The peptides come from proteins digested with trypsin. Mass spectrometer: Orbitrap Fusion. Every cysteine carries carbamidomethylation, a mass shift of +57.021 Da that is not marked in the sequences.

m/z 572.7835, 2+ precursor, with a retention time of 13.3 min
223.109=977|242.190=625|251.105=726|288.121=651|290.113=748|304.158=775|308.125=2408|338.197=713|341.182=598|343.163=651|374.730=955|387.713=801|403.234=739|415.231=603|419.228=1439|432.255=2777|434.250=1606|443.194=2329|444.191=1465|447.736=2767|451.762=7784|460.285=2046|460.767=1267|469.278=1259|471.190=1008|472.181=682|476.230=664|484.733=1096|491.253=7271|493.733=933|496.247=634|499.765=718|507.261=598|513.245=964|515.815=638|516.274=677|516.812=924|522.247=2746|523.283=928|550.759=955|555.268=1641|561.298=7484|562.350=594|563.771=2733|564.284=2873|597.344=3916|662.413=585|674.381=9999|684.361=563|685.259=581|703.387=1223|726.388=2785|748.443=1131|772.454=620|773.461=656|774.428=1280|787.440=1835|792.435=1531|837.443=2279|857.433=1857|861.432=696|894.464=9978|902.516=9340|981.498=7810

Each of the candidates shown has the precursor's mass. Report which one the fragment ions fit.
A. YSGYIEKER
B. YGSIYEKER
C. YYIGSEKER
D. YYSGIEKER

YSGYIEKER, option A.

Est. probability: 0.99
Explained peaks: 304.158 (y2); 432.255 (y3); 561.298 (y4); 674.381 (y5); 837.443 (y6); 419.228 (y6++); 894.464 (y7); 447.736 (y7++); 981.498 (y8); 491.253 (y8++); 251.105 (b2); 308.125 (b3); 471.190 (b4); 415.231 (y3-NH3); 290.113 (b3-H2O); 223.109 (a2); 443.194 (a4)